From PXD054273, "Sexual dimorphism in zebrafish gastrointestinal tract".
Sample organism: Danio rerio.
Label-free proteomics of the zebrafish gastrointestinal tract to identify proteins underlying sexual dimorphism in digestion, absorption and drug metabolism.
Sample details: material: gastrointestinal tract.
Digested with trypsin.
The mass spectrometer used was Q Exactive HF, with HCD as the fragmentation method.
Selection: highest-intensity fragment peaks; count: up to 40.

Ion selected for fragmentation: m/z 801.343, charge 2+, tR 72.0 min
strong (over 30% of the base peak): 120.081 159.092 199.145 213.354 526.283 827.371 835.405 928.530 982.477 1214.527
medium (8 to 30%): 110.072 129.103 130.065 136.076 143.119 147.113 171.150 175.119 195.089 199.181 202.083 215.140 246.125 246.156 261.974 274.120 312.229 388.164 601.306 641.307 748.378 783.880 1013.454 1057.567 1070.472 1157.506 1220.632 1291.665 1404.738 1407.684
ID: NSWGSGWGEN(deam)GFFR
Probability correct: 98%
Molecular formula: C73H92N20O22
Monoisotopic mass: 1600.6695 Da
Bond coverage: 9 of 13
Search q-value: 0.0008
Protein: Dipeptidyl peptidase 1 (ctsc, Q6P2V1)
Position in protein: 419-432
Order taken from the database: N1-S2, G8-E9, G11-F13
Peak assignments:
ion	m/z
immonium F	120.081
immonium W	159.092
y1	175.119
b2	202.083
b3	388.164
y4	526.283
y5	641.307
y7	827.371
y8	1013.454
y9	1070.472
y10	1157.506
y11	1214.527